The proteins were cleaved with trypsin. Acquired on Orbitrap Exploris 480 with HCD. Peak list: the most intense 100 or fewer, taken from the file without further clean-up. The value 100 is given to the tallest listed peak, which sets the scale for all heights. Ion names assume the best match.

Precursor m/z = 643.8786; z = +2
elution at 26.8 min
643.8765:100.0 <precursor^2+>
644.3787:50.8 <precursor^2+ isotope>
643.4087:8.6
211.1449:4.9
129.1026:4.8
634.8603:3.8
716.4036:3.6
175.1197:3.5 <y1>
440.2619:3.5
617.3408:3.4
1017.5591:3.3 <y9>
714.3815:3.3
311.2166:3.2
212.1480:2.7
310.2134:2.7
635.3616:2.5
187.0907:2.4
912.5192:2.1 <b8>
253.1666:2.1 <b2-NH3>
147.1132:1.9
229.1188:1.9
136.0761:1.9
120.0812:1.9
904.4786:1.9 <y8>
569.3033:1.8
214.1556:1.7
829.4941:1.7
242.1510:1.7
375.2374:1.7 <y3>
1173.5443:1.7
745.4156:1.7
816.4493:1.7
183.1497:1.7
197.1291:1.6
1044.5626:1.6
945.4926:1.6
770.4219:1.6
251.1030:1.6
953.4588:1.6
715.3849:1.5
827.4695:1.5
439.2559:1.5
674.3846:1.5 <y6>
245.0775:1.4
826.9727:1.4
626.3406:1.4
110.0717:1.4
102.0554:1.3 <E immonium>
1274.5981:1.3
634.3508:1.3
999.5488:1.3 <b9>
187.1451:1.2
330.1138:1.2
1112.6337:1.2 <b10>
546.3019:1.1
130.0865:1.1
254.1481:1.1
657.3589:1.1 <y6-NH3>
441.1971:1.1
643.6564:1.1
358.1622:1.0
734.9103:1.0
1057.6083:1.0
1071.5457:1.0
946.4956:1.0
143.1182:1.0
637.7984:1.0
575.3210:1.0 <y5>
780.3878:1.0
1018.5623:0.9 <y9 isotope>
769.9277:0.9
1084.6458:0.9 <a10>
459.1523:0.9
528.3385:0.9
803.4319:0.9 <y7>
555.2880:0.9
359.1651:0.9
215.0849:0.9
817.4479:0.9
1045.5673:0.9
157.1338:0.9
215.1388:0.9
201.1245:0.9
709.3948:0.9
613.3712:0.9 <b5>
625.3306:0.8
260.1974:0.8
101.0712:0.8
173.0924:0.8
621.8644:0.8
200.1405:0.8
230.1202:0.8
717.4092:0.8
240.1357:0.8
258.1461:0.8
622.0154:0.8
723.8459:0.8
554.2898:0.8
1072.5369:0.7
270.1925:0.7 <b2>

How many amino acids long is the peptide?
The peptide is 11 residues long.

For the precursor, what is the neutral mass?
1285.743 Da, i.e. (m/z − 1.00728) × 2.

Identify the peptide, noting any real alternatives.
LRLTEVAESLR (confident)